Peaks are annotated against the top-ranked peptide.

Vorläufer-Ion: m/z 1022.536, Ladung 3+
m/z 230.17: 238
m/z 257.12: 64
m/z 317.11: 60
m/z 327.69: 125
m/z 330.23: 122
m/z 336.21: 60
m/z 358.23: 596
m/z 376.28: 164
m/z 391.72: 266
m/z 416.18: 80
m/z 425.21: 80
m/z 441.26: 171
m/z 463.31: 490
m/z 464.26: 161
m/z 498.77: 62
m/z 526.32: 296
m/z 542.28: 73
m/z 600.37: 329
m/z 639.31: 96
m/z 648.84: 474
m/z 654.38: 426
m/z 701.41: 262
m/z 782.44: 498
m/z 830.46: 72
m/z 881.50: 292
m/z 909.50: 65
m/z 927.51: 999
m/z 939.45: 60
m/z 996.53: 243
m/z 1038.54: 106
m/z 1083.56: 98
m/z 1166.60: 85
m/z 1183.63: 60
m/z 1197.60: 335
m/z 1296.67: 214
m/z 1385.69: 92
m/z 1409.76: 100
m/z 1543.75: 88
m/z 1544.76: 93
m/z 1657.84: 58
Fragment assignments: y1+ = 376.28, y2+ = 463.31, y3+ = 600.37, y4+ = 701.41, y5+ = 830.46, y6+ = 927.51, y6++ = 464.26, y8+ = 1183.63, y10+ = 1385.69, y12+ = 1543.75, b1+ = 358.23, b3+ = 526.32, b4+ = 654.38, b5+ = 782.44, b6+ = 881.50, b7+ = 996.53, b8+ = 1083.56, b9+ = 1197.60, b10+ = 1296.67, b11+ = 1409.76, y6-H2O+ = 909.50, y7-NH3+ = 1038.54, y8-NH3+ = 1166.60, a1+ = 330.23, internal-QQ = 257.12, internal-DSN = 317.11, internal-VDSN = 416.18, internal-PAQQ = 425.21, internal-PAQQVD = 639.31, tag ion = 230.17, y12+ iso1 = 1544.76
Possible sequences:
1. (+229.16)-QPAQQVDSNVILSASDQQPETHSK(+229.16) (99%)
Chemical formula: C124[13C]8H215N35[15N]2O46
Calculated mass: 3064.5831 Da
Backbone bonds with an ion: 19 of 23
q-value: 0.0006
From protein: IP07052p (CG15653, Q4V5K3)
Location: 147-170
Neutral mass: 3064.586 Da
Order not shown by the fragments: P2-A3, S13-A14, S15-D16

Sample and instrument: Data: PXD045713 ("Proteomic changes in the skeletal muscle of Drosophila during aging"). The biological material was derived from Drosophila melanogaster. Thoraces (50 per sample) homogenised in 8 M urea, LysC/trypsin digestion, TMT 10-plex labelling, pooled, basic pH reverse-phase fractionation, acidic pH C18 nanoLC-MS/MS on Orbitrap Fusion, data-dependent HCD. Sample conditions: run type: fraction series; strain: w1118; material: thorax (skeletal muscle), male; mixed conditions: age 1 week and 8 weeks; fraction: 7. Enzyme: trypsin. Note that the data were acquired on Orbitrap Fusion with HCD fragmentation.